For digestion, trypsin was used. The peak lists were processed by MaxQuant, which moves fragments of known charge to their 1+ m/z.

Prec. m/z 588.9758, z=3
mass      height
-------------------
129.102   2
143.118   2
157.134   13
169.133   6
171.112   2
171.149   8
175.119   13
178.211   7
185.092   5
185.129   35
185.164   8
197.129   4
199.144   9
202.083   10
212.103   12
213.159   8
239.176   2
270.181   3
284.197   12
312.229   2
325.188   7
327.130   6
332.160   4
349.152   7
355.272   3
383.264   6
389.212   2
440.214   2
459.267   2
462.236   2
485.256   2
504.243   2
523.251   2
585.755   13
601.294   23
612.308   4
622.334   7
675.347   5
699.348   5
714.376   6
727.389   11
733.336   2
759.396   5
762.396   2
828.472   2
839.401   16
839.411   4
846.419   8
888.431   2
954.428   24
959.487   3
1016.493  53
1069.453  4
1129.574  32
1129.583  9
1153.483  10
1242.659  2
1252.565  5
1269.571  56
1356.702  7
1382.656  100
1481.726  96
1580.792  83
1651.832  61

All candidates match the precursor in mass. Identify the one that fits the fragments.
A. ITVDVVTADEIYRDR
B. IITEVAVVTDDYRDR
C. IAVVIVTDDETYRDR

Option C, IAVVIVTDDETYRDR.

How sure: 99%
Annotation: 175.119 y1; 839.401 y6; 954.428 y7; 1069.453 y8; 585.755 y9++; 1269.571 y10; 1382.656 y11; 1481.726 y12; 1580.792 y13; 1651.832 y14; 185.129 b2; 284.197 b3; 383.264 b4; 1153.483 y9-NH3; 157.134 a2; 355.272 a4; 143.118 internal AV-CO; 171.112 internal AV; 171.149 internal VV-CO; 185.164 internal VI-CO; 199.144 internal VV; 213.159 internal VI; 270.181 internal AVV; 312.229 internal VVI